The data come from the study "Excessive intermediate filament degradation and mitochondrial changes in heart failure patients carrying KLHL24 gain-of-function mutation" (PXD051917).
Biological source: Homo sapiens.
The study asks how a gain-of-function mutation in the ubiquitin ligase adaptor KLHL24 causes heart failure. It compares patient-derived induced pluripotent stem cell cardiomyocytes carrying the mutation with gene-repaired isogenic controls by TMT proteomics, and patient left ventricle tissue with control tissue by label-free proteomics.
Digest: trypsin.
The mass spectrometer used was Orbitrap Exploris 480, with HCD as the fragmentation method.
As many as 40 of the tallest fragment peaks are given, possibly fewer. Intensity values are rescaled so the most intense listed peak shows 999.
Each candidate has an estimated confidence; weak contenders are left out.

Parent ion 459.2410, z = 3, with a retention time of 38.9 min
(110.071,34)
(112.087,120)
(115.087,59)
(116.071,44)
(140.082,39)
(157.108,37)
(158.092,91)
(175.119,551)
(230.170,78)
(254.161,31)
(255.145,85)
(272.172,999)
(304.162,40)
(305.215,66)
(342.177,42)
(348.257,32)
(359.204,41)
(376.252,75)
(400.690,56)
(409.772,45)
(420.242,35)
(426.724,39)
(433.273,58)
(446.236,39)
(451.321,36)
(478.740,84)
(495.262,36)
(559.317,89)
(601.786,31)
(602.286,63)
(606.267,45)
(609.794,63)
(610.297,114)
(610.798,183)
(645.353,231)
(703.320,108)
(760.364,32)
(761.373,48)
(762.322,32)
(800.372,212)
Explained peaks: 112.087 [imm R-NH3], 157.108 [y1-H2O], 158.092 [y1-NH3], 175.119 [y1], 305.215 [intact tag], 342.177 [y3-NH3], 359.204 [y3], 400.690 [y7 2+], 420.242 [b1], 446.236 [y4], 478.740 [y8 2+], 559.317 [b2-NH3], 606.267 [y5], 703.320 [y6], 800.372 [y7]
Best candidate: [+304.2071]-DRPPC[+57.0215]SPSR
ID confidence: strong, 90%
Other candidates: [+304.2071]-DRPPC[+57.0215]SSPR (very weak, 10%)
Precursor mass error: +0.9 ppm
Protein: Polypyrimidine tract-binding protein 3 (PTBP3, O95758)
Protein's organism: Homo sapiens
Observed mass: 1374.701 Da
Residues the ladder does not order: P7-S8